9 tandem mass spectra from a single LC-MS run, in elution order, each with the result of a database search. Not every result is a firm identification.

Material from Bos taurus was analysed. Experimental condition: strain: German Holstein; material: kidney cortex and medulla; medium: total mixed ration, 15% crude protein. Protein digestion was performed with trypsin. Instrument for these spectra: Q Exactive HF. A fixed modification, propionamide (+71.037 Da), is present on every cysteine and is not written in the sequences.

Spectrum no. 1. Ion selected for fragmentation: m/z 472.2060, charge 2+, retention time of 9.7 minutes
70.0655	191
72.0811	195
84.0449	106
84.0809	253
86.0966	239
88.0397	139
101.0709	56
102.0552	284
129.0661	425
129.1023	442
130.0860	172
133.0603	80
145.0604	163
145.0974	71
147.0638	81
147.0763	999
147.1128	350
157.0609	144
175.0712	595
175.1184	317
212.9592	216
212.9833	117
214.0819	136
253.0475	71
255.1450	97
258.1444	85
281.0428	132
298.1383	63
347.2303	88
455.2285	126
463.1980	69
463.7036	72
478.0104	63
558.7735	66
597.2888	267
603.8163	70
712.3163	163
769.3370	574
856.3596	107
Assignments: 147.1128 (y_1 +K) | 347.2303 (y_3 +SL) | 597.2888 (y_5 +SM[Dioxidation]) | 712.3163 (y_6 +D) | 769.3370 (y_7 +G) | 856.3596 (y_8 +S) | 175.0712 (b_2 +SS) | 129.1023 (y_1-18) | 130.0860 (y_1-17) | 157.0609 (b_2-18) | 214.0819 (b_3-18) | 147.0763 (a_2) | 463.1980 (precursor-18(2+)) | 145.0604 (int. SG) | 84.0809 (Imm-K-17) | 86.0966 (Imm-L/I) | 88.0397 (Imm-D) | 463.7036 (precursor-18(2+) M+1)
Best candidate: SSGDSM[Dioxidation]SLK (probable)
Modifications: dioxidation on M6 | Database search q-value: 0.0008 | Source protein: Cubilin (CUBN, F1MKV7) | Position in protein: 1247-1255

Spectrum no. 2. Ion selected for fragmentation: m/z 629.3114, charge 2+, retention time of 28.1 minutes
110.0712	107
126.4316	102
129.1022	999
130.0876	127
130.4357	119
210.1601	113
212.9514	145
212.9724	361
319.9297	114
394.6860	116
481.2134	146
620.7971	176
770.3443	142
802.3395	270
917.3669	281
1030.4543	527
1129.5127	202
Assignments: 481.2134 (y_4) | 802.3395 (y_7 +SFS) | 917.3669 (y_8 +D) | 1030.4543 (y_9 +L) | 1129.5127 (y_10 +V) | 129.1022 (y_1-18) | 130.0876 (y_1-17) | 210.1601 (b_2-18) | 620.7971 (precursor-17(2+))
Best candidate: KVLDSFSNGM[Dioxidation]K (probable)
Modifications: dioxidation on M10 | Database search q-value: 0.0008 | Source protein: Hemoglobin subunit beta (HBB, P02070) | Position in protein: 65-75

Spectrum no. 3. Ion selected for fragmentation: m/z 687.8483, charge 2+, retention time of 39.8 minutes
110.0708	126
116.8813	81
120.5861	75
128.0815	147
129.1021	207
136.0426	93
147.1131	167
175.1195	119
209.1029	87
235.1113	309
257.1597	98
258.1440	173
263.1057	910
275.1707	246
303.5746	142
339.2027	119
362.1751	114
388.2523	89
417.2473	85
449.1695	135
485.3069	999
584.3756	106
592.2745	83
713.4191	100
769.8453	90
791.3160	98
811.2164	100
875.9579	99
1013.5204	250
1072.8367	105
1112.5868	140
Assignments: 147.1131 (y_1 +K) | 275.1707 (y_2 +Q) | 388.2523 (y_3 +I) | 485.3069 (y_4 +P) | 584.3756 (y_5 +V) | 713.4191 (y_6 +E) | 1013.5204 (y_9 +DAN) | 1112.5868 (y_10 +V) | 263.1057 (b_2 +VM[Dioxidation]) | 362.1751 (b_3 +V) | 791.3160 (b_7) | 129.1021 (y_1-18) | 257.1597 (y_2-18) | 258.1440 (y_2-17) | 235.1113 (a_2) | 339.2027 (int. PIQ) | 449.1695 (int. M[Dioxidation]VDA)
Best candidate: VM[Dioxidation]VDANEVPIQK (probable)
Modifications: dioxidation on M2 | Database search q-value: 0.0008

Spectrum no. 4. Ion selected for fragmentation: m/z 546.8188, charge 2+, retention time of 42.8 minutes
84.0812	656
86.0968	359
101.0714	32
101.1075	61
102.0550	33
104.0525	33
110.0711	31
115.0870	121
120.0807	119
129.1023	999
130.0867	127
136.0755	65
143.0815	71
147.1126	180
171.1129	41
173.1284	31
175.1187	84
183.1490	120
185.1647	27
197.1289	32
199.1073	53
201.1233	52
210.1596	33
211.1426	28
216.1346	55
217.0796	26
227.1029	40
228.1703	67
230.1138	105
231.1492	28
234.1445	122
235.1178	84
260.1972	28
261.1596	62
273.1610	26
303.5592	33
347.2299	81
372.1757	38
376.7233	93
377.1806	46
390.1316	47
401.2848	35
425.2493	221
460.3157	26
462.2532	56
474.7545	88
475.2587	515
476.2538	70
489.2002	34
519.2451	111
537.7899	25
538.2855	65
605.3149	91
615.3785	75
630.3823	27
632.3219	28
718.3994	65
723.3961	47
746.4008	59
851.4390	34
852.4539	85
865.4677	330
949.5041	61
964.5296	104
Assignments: 147.1126 (y_1 +K) | 234.1445 (y_2 +S) | 347.2299 (y_3 +I) | 462.2532 (y_4 +D) | 605.3149 (y_5 +E[Methyl]) | 718.3994 (y_6 +I) | 865.4677 (y_7 +F) | 964.5296 (y_8 +V) | 228.1703 (b_2 +KV) | 746.4008 (b_6) | 129.1023 (y_1-18) | 130.0867 (y_1-17) | 216.1346 (y_2-18) | 210.1596 (b_2-18) | 211.1426 (b_2-17) | 101.1075 (a_1) | 372.1757 (int. IE[Methyl]D) | 519.2451 (int. FIE[Methyl]D) | 84.0812 (Imm-K-17) | 86.0968 (Imm-L/I) | 120.0807 (Imm-F)
Best candidate: KVFIE[Methyl]DISK (probable)
Modifications: methylation on E5 | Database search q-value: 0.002 | Source protein: Argininosuccinate synthase (ASS1, P14568) | Position in protein: 58-66

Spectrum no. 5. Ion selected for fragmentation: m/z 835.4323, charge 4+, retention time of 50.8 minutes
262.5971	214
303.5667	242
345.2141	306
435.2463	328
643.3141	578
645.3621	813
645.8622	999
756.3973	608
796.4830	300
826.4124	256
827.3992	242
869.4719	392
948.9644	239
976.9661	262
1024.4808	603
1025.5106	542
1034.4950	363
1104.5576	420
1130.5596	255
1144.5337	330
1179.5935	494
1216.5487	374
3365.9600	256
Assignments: 345.2141 (y_3 +PTK) | 796.4830 (y_7) | 645.3621 (y_13(2+)) | 643.3141 (b_7) | 756.3973 (b_8 +L) | 869.4719 (b_9 +L) | 435.2463 (b_9(2+)) | 1130.5596 (b_12 +SSS) | 1024.4808 (b_21(2+)) | 645.8622 (y_13(2+) M+1)
Best candidate: RGTAAADLLSSSPESQHGGPQPPGGGQPLLQPTK at M+2 (possible)

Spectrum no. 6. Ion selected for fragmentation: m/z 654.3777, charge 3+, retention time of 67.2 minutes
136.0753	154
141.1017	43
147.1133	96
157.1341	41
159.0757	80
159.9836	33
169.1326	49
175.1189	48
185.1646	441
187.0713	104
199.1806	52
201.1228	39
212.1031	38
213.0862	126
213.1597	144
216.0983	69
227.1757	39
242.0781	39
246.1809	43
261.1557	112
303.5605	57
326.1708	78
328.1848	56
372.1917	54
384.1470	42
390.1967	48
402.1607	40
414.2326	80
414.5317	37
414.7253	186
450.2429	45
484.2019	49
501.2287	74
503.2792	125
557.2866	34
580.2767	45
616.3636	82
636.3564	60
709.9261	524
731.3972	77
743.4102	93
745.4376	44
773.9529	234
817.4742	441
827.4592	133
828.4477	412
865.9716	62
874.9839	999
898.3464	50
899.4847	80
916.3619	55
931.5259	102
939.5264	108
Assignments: 175.1189 (y_1 +R) | 743.4102 (y_7) | 939.5264 (y_9 +PV) | 709.9261 (y_13(2+)) | 745.4376 (y_14(2+) +A) | 773.9529 (y_15(2+) +G) | 817.4742 (y_16(2+) +S) | 874.9839 (y_17(2+) +D) | 931.5259 (y_18(2+) +L) | 213.1597 (b_2 +VL) | 328.1848 (b_3 +D) | 865.9716 (y_17-18(2+)) | 185.1646 (a_2) | 216.0983 (int. SGA)
Best candidate: VLDSGAPIRIPVGPE[Methyl]TLGR (possible)

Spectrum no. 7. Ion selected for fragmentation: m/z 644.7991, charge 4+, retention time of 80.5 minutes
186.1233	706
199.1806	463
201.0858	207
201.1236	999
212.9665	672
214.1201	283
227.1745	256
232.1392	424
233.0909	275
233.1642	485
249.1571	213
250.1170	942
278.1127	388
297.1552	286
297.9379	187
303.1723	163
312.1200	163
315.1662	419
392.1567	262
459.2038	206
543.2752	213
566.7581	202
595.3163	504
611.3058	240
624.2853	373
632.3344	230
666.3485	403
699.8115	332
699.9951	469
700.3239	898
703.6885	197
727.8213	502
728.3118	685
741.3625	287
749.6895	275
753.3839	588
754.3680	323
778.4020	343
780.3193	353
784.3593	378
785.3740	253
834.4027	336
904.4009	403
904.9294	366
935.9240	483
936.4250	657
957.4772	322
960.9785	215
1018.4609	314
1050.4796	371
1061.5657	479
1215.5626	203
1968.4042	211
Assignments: 232.1392 (y_2 +GR) | 566.7581 (y_10(2+)) | 699.8115 (y_12(2+) +HE) | 728.3118 (y_13(2+) +G) | 834.4027 (y_15(2+) +VI) | 936.4250 (y_17(2+) +GM[Oxidation]) | 700.3239 (y_20(3+) +GGI) | 201.1236 (b_2 +SL) | 315.1662 (b_3 +N) | 297.1552 (b_3-18) | 278.1127 (int. YGG) | 392.1567 (int. NYGG)
Best candidate: SLNYGGIGM[Oxidation]VIGHEITHGFDDN[Deamidated]GR (unlikely)

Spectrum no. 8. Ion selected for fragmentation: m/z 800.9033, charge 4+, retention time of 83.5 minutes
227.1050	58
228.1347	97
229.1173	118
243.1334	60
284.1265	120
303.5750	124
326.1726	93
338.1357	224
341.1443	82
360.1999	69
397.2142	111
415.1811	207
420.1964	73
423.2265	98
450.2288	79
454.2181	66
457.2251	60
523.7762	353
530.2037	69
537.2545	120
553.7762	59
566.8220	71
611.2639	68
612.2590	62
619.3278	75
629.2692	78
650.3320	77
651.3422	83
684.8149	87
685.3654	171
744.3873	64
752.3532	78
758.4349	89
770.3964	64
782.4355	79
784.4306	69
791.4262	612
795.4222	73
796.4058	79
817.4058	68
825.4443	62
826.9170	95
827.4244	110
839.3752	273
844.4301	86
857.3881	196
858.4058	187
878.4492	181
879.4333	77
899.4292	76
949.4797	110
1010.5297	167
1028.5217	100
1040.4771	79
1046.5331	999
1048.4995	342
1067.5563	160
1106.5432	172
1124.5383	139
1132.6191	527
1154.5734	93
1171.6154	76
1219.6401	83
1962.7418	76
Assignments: 450.2288 (y_4) | 537.2545 (y_5 +S) | 650.3320 (y_6 +I) | 878.4492 (y_8 +DI) | 949.4797 (y_9 +A) | 1046.5331 (y_10 +P) | 523.7762 (y_10(2+)) | 1171.6154 (y_23(2+)) | 744.3873 (b_7) | 827.4244 (b_16(2+)) | 1028.5217 (b_20(2+)) | 651.3422 (y_13-18(2+)) | 858.4058 (y_17-18(2+)) | 796.4058 (precursor-18(4+)) | 284.1265 (int. PAD) | 326.1726 (int. LDP) | 397.2142 (int. PADI)
Best candidate: GHHVAQ[Deamidated]LDPLGILDADLDSSVPADIISSTDK (likely)

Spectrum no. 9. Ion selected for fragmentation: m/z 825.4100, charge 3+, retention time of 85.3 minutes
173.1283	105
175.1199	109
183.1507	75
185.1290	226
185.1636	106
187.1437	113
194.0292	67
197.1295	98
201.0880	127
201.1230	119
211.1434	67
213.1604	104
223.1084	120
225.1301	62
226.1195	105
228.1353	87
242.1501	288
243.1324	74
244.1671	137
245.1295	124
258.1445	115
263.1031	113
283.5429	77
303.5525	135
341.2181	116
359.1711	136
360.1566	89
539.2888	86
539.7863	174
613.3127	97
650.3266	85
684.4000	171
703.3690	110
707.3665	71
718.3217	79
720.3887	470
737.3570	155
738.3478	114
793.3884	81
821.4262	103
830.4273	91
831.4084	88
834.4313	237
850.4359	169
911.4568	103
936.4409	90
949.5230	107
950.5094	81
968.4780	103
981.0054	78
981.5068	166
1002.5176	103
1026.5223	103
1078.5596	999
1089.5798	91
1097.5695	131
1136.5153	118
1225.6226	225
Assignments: 834.4313 (y_7) | 981.5068 (y_8 +F) | 1078.5596 (y_9 +P) | 539.7863 (y_9(2+)) | 1225.6226 (y_10 +F) | 613.3127 (y_10(2+)) | 242.1501 (b_2 +IQ) | 341.2181 (b_3 +V) | 720.3887 (b_6 +MTF) | 936.4409 (b_8 +SE) | 1136.5153 (b_10 +AE) | 703.3690 (y_6-17) | 359.1711 (int. PFN) | 360.1566 (int. PFD) | 718.3217 (int. PFNPFD)
Best candidate: IQVMTFSEAEIFPFNPFDLTK (probable)
Modifications: none | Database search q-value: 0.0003 | Source protein: Catalase (CAT, P00432) | Position in protein: 281-301 | Peptide ends: one end was not made by the enzyme